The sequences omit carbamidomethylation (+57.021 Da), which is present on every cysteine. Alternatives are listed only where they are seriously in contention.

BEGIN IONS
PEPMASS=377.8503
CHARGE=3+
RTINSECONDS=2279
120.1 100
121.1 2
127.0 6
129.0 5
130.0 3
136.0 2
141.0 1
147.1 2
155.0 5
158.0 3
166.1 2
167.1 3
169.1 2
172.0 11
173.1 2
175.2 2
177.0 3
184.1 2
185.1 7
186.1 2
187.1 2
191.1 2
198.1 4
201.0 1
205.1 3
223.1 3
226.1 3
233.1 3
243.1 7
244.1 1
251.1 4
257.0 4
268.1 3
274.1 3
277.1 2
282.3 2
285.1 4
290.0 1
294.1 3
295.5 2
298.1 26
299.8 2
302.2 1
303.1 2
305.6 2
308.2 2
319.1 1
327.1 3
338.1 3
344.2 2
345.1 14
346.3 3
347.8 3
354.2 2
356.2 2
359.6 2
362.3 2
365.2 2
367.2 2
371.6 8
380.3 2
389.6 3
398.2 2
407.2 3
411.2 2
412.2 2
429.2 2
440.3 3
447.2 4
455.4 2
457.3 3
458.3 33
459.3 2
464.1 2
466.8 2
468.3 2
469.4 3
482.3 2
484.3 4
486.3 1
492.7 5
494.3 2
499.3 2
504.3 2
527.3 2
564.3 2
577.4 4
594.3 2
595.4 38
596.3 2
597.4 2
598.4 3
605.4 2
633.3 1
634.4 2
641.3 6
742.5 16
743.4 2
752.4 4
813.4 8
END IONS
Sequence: FGNAFHLCR[Label:13C(6)15N(4)] - very high
Modified residues: a heavy SILAC label on R9 | Chemical formula: C44[13C]6H72N12[15N]4O12S | Theoretical neutral mass: 1130.5319 Da | Precursor mass error: -2.5 ppm | Share of listed intensity explained: 53% | Backbone bonds with an ion: 7 of 8 | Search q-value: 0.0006 | Precursor neutral mass: 1130.529 Da
Labelled peaks: {"F immonium": 120.1, "y1": 185.1, "b2": 205.1, "y4++": 298.1, "y2-H2O": 327.1, "y2": 345.1, "y6++": 407.2, "y3-H2O": 440.3, "y3": 458.3, "y3 M+1": 459.3, "y4": 595.4, "y4 M+1": 596.3, "y5": 742.5, "y5 M+1": 743.4, "y6": 813.4}

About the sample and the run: This one is from Homo sapiens. Sample details: strain: HEK293 Flp-In T-REx; material: whole cell lysate; medium: SILAC DMEM high glucose with 10% dialyzed FBS; time: 72 h after siRNA transfection; silac mix: TRABD siRNA versus non-targeting siRNA. Cleavage enzyme: trypsin. Fragmentation: HCD; instrument: Orbitrap Ascend. Fragment masses are of low resolution, good to about 0.5 m/z.